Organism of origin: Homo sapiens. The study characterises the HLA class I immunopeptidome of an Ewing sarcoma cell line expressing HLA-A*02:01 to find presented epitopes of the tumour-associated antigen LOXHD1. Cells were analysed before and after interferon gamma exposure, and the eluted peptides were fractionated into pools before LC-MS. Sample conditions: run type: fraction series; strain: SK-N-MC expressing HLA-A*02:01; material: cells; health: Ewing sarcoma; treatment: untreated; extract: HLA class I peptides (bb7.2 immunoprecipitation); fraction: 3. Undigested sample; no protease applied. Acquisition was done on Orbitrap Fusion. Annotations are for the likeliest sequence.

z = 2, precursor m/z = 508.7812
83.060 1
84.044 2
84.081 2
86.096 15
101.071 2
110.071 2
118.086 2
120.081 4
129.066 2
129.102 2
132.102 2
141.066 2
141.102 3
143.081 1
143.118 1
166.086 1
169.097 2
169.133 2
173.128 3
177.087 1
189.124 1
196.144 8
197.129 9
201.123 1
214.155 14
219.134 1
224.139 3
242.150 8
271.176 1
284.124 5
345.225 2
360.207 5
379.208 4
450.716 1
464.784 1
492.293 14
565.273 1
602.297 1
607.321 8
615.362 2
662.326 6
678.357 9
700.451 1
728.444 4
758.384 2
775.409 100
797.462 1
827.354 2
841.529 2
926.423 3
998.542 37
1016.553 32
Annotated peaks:
m/z 132.102: y1 +L
m/z 345.225: y3 +GR
m/z 492.293: y4 +F
m/z 607.321: y5 +D
m/z 678.357: y6 +A
m/z 775.409: y7 +P
m/z 242.150: b2 +QL
m/z 271.176: y2-NH3
m/z 758.384: y7-NH3
m/z 224.139: b2-H2O
m/z 101.071: a1
m/z 214.155: a2
m/z 1016.553: prec
m/z 141.102: int PA-CO
m/z 169.097: int PA
m/z 284.124: int PAD
m/z 84.044: Imm-Q-NH3
m/z 86.096: Imm-L/I
m/z 120.081: Imm-F
Interpretation: QLPADFGRL
Estimated confidence: 99%
Molecular formula: C46H73N13O13
Monoisotopic mass: 1015.5451 Da
Matched intensity: 67%
Backbone bonds with an ion: 6 of 8
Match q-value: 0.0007
Source protein: Leucine-rich repeat-containing protein 59 (LRRC59, Q96AG4)
Organism: Homo sapiens
Neutral mass: 1015.548 Da
Order not fixed by the main ion series: Q1-L2, G7-R8